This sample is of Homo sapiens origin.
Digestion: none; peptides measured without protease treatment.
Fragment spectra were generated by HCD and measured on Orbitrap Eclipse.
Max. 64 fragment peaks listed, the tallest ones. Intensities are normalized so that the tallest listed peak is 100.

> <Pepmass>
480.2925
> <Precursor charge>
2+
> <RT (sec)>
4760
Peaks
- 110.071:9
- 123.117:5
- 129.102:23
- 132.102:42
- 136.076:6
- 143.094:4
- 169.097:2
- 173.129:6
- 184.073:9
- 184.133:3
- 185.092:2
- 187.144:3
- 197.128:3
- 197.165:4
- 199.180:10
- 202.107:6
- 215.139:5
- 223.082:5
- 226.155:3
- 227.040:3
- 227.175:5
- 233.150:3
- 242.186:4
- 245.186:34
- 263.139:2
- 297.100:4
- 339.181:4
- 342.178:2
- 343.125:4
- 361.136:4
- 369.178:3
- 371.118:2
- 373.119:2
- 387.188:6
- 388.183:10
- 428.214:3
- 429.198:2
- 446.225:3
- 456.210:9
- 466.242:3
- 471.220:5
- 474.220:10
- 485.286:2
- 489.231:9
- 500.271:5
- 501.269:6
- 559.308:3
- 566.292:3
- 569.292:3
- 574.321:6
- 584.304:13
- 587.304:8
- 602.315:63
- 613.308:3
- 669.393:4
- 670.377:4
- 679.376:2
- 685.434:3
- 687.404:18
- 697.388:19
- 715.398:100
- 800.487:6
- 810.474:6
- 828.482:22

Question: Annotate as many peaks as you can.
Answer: {"132.102": "y1", "245.186": "y2", "388.183": "b4", "489.231": "b5", "602.315": "b6", "715.398": "b7", "828.482": "b8", "227.175": "y2-H2O", "471.220": "b5-H2O", "584.304": "b6-H2O", "697.388": "b7-H2O", "810.474": "b8-H2O", "574.321": "a6", "687.404": "a7", "800.487": "a8", "187.144": "int TL-CO", "197.128": "int TL-H2O", "215.139": "int TL", "361.136": "int SGDT", "387.188": "int GDTL"}

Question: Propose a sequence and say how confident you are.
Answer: KSGDTLLLL 0.99